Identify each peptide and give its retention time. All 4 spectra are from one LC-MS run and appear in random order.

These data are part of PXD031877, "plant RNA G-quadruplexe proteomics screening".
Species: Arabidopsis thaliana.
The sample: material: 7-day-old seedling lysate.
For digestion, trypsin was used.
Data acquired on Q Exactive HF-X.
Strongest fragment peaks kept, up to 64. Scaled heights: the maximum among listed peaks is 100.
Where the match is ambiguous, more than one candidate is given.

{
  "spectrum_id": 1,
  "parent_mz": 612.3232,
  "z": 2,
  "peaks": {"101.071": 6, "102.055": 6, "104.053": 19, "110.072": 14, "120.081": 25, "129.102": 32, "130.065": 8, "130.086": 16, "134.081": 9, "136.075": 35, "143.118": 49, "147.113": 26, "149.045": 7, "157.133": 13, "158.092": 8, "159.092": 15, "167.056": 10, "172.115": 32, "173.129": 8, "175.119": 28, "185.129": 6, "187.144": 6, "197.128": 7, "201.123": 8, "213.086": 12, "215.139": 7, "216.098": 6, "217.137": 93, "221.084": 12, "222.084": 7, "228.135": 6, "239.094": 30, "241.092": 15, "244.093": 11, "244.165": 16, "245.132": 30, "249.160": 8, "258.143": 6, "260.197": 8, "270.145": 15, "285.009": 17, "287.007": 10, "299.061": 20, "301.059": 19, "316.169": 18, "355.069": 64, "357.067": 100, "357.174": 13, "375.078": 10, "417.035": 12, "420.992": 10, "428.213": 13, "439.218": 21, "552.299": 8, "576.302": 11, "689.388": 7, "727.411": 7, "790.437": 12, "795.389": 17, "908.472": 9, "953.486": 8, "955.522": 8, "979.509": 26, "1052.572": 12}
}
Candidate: MLAINEIYEK [confident]
Annotated peaks: 147.113 [y1], 439.218 [y3], 552.299 [y4], 795.389 [y6], 908.472 [y7], 979.509 [y8], 245.132 [b2], 316.169 [b3], 129.102 [y1-H2O], 130.086 [y1-NH3], 258.143 [y2-H2O], 217.137 [a2], 357.174 [internal INE], 428.213 [internal AINE], 102.055 [imm. E], 104.053 [imm. M], 136.075 [imm. Y]
tR = 42.3 min

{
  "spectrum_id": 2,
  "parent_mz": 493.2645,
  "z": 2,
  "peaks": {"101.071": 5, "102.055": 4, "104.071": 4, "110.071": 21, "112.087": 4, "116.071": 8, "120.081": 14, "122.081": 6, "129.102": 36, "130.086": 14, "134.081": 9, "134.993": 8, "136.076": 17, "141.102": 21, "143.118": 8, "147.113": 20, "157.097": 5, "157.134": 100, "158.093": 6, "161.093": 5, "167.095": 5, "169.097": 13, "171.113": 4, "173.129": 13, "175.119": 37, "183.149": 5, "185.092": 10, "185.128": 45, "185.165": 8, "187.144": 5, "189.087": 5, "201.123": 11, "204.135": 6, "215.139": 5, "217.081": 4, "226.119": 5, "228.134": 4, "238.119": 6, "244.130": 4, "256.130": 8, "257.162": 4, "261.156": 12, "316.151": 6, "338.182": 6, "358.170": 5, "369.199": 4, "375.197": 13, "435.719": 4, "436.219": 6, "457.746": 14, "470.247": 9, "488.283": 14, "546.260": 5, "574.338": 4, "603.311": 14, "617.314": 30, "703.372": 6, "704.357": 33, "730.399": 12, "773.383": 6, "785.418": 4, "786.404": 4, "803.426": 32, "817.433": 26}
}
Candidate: APSIFTH[Carbamidomethyl]R [fairly confident]
Annotated peaks: 175.119 [y1], 369.199 [y2], 470.247 [y3], 617.314 [y4], 730.399 [y5], 817.433 [y6], 457.746 [y7(2+)], 169.097 [b2], 256.130 [b3], 158.093 [y1-NH3], 238.119 [b3-H2O], 141.102 [a2], 228.134 [a3], 110.071 [imm. H], 112.087 [imm. R-NH3], 120.081 [imm. F]
tR = 23.7 min

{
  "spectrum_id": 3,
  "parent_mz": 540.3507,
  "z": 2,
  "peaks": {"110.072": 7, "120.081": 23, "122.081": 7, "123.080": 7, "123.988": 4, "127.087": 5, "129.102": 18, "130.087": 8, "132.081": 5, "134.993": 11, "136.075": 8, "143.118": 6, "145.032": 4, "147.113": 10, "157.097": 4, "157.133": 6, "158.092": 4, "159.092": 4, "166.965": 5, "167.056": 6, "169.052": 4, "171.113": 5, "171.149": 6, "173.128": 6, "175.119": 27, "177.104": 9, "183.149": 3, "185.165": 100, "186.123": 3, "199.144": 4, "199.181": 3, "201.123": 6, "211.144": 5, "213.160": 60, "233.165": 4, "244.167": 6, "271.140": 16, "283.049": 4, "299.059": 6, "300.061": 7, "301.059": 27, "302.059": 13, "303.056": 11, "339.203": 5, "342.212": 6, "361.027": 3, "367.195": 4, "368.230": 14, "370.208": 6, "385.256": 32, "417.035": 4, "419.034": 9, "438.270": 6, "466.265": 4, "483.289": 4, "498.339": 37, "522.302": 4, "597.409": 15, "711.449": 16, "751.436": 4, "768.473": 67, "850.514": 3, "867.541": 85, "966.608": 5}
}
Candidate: LVVGNVLPLR [confident]
Annotated peaks: 175.119 [y1], 385.256 [y3], 498.339 [y4], 597.409 [y5], 711.449 [y6], 768.473 [y7], 867.541 [y8], 966.608 [y9], 213.160 [b2], 483.289 [b5], 158.092 [y1-NH3], 368.230 [y3-NH3], 850.514 [y8-NH3], 466.265 [b5-NH3], 185.165 [a2], 129.102 [internal VG-CO], 157.097 [internal VG], 171.149 [internal VV-CO], 183.149 [internal LP-CO], 199.144 [internal VV], 211.144 [internal LP], 271.140 [internal VGN], 370.208 [internal VVGN]
tR = 46.3 min

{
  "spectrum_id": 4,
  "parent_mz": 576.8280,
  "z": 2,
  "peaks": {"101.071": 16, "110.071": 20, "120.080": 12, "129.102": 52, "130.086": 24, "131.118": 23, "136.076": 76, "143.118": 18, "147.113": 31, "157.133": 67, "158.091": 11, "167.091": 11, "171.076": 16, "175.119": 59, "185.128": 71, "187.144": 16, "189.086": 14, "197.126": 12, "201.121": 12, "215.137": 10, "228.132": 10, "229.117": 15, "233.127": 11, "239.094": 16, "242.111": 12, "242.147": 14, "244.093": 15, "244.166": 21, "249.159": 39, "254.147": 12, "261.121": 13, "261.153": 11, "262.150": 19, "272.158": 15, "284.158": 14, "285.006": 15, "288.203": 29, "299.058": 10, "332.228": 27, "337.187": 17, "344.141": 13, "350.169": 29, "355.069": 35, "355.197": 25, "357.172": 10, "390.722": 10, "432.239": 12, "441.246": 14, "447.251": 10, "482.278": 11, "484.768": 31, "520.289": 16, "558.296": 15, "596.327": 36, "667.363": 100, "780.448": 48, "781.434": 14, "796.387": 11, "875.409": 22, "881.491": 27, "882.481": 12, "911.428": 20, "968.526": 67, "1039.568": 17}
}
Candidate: LASTIANH[Carbamidomethyl]IR [fairly confident]
Annotated peaks: 175.119 [y1], 288.203 [y2], 482.278 [y3], 596.327 [y4], 667.363 [y5], 780.448 [y6], 390.722 [y6(2+)], 881.491 [y7], 441.246 [y7(2+)], 968.526 [y8], 484.768 [y8(2+)], 1039.568 [y9], 520.289 [y9(2+)], 185.128 [b2], 272.158 [b3], 158.091 [y1-NH3], 432.239 [y7-H2O(2+)], 254.147 [b3-H2O], 355.197 [b4-H2O], 157.133 [a2], 244.166 [a3], 171.076 [internal ST-H2O], 189.086 [internal ST], 110.071 [imm. H]
tR = 22.8 min